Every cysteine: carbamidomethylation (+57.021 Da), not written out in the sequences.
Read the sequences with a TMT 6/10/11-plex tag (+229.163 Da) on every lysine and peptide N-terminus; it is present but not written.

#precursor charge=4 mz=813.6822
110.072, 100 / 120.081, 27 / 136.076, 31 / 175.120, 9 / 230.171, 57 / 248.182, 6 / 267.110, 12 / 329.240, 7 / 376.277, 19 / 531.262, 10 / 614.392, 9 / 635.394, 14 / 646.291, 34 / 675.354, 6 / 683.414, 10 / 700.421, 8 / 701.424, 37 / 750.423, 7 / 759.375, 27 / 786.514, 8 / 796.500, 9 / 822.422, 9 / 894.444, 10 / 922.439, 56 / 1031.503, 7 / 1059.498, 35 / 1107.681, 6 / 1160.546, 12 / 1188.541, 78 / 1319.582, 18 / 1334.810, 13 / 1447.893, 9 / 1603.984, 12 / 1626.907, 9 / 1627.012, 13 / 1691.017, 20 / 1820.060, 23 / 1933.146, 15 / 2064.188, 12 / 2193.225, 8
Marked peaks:
376.277  y1
635.394  y4
750.423  y5
1107.681  y6
1334.810  y8
1447.893  y9
1603.984  y11
1691.017  y12
1820.060  y13
1933.146  y14
2064.188  y15
2193.225  y16
531.262  b3
646.291  b4
759.375  b5
922.439  b6
1059.498  b7
1188.541  b8
1319.582  b9
894.444  a6
1031.503  a7
1160.546  a8
267.110  internal HE
700.421  internal NLKD
110.072  immonium H
136.076  immonium Y
230.171  whole tag
Leading candidate: EGN(deam)DLYHEMIESGVINLKDATSK (strong, 95%)
Molecular formula: C133[13C]12H234N31[15N]3O47S
Explained intensity: 80%
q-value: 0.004
Protein's organism: Homo sapiens
Residues the ladder does not order: E1-N3, G13-V14, N16-L17, A20-S22

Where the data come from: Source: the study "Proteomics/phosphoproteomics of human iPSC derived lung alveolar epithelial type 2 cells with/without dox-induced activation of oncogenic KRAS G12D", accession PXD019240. The sample under study is from Homo sapiens. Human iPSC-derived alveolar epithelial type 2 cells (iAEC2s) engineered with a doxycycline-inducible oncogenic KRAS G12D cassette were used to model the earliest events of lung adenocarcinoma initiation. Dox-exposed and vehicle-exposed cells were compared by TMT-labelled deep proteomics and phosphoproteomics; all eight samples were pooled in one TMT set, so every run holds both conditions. Experimental condition: strain: iPSC line with NKX2-1 GFP and SFTPC tdTomato reporters; material: iPSC-derived alveolar epithelial type 2 cells; genotype: doxycycline-inducible KRAS G12D in AAVS1; extract: whole proteome; tmt mix: doxycycline vs vehicle. Proteins were proteolysed with trypsin. For these measurements the instrument was Q Exactive HF-X. Fragment m/z values are singly charged equivalents where a charge could be assigned, and as recorded otherwise.